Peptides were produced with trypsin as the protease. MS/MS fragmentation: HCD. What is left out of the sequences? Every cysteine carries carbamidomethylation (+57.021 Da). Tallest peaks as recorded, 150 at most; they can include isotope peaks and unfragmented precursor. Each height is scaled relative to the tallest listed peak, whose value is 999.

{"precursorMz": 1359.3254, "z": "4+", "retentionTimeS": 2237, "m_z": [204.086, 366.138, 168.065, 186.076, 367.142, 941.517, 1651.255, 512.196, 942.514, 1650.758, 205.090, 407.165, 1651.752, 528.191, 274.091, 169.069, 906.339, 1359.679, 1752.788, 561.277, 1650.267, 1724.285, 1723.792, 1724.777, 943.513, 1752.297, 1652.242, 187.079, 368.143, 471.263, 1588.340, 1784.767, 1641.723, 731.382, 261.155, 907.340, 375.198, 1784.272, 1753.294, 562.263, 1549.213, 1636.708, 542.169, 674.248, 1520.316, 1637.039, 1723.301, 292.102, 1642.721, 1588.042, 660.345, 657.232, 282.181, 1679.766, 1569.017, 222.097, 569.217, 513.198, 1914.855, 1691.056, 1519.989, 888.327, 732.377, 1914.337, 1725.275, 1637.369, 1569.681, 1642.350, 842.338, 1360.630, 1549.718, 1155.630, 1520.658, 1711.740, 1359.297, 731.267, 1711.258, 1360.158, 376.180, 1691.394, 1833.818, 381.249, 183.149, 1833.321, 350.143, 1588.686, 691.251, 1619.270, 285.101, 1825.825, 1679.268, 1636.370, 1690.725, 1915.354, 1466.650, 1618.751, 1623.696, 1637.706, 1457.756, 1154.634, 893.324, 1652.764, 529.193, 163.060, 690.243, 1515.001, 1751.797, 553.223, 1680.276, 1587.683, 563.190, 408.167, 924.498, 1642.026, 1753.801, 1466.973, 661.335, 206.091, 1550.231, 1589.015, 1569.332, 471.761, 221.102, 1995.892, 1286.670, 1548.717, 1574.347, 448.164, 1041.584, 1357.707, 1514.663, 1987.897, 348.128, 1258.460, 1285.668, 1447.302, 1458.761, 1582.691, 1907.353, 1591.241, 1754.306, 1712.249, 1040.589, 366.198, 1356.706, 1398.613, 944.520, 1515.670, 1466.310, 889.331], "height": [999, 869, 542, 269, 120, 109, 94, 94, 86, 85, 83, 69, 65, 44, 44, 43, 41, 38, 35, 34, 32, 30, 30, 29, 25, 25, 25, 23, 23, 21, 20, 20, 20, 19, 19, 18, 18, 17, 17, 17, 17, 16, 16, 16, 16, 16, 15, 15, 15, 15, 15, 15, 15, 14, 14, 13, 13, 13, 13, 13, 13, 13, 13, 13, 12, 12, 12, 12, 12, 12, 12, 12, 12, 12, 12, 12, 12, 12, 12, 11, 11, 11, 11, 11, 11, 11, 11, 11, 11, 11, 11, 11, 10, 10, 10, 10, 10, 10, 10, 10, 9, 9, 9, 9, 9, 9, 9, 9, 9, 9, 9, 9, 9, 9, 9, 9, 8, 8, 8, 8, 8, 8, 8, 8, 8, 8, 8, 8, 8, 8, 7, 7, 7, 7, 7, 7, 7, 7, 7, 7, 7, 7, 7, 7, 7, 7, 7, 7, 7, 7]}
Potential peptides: not identified
Neutral mass: 5433.272 Da